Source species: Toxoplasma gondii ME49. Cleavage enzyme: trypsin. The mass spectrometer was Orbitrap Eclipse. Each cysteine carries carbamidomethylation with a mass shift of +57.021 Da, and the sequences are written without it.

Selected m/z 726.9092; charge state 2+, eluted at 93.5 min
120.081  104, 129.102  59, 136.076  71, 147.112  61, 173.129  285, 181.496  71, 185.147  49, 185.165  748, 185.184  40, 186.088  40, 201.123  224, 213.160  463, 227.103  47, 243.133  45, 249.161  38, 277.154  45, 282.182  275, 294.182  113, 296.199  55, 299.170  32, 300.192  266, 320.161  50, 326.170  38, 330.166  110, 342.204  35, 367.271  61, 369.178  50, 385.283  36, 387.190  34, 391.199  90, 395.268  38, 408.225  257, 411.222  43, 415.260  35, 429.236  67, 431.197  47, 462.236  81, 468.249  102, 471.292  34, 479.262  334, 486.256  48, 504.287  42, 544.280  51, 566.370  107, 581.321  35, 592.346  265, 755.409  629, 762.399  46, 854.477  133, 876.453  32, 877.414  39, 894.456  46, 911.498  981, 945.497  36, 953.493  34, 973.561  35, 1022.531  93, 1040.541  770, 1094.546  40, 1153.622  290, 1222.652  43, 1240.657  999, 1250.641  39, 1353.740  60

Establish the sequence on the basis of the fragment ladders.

Neutral precursor mass: 1451.804 Da, from m/z 726.9092 at charge 2+.

y ions: C-terminus first, starting mass water plus a proton (19.018):
y1 147.112: +128.094 = K
y2 294.182: +147.070 = F
y3 408.225: +114.043 = N
y4 479.262: +71.037 = A
y5 592.346: +113.084 = L/I
y6 755.409: +163.063 = Y
y7 854.477: +99.068 = V
y8 911.498: +57.021 = G
y9 1040.541: +129.043 = E
y10 1153.622: +113.081 = L/I
y11 1240.657: +87.035 = S
y12 1353.740: +113.083 = L/I
Intact peptide (MH+) less the final y ion: 99.07 = V

The b series goes from the N-terminus, and its starting value is a proton (1.007):
b2 213.160: +212.153 = possibly L/I + V (order not shown)
b3 300.192: +87.032 = S

The match is VLSLEGVYLANFK (calculated mass 1451.802 Da). Telling L from I takes more than these masses.

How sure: almost certain
Ions assigned: 120.081 is imm. F; 129.102 is y1-H2O; 136.076 is imm. Y; 147.112 is y1; 173.129 is int. LS-CO; 185.165 is a2; 186.088 is int. AN; 201.123 is int. LS; 213.160 is b2; 243.133 is int. LE; 277.154 is y2-NH3; 282.182 is b3-H2O; 294.182 is y2; 299.170 is int. LAN; 300.192 is b3; 320.161 is int. GVY; 330.166 is int. SLE; 387.190 is int. SLEG; 391.199 is y3-NH3; 395.268 is b4-H2O; 408.225 is y3; 462.236 is y4-NH3; 479.262 is y4; 592.346 is y5; 755.409 is y6; 854.477 is y7; 911.498 is y8; 1022.531 is y9-H2O; 1040.541 is y9; 1153.622 is y10; 1222.652 is y11-H2O; 1240.657 is y11; 1353.740 is y12